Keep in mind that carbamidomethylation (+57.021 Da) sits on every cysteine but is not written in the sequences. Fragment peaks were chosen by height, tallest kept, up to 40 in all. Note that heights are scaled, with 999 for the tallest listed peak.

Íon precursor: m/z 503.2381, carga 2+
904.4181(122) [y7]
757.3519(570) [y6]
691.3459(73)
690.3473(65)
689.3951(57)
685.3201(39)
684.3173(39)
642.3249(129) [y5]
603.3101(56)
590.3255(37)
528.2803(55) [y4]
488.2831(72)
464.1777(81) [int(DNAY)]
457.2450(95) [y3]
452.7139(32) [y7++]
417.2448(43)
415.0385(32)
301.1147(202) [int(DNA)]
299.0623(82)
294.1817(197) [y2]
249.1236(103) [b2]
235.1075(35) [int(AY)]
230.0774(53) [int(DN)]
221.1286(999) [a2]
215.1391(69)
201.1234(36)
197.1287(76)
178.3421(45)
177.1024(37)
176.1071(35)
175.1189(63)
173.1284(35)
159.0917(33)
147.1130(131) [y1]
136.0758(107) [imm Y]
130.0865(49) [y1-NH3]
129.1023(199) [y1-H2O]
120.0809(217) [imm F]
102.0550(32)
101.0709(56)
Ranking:
1. TFDNAYFK | 0.99
Modified residues: none
Monoisotopic mass: 1004.4603 Da
Precursor error: +1.3 ppm
Share of listed intensity explained: 75%
Cleavages seen: 7 of 7
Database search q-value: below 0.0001
Probably co-isolated: EISKDEISDALER, charge 3, m/z 502.26; its peaks: y1 175.1189 | y3 417.2448 | y4 488.2831 | y5 603.3101 | y6 690.3473

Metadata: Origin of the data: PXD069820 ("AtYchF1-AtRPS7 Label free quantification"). This sample is of Arabidopsis thaliana origin. Label-free proteomics of Arabidopsis seedlings overexpressing AtYchF1 or AtRPS7 in their respective knockdown mutant backgrounds. Lines expressing interaction-deficient mutant forms are included to assess the functional significance of the YchF1–RPS7 interaction, with Columbia wild type as a control. Total protein from 11-day-old whole seedlings, chloroform-methanol precipitation, urea lysis, DTT/iodoacetamide, overnight tryptic digestion, C18 desalting; label-free LC-MS/MS on an Orbitrap Fusion Lumos. Experimental condition: material: whole seedlings; time: 11 days old. Peptides were generated by digestion with trypsin. Tandem mass spectra were obtained on Orbitrap Fusion Lumos by means of HCD fragmentation.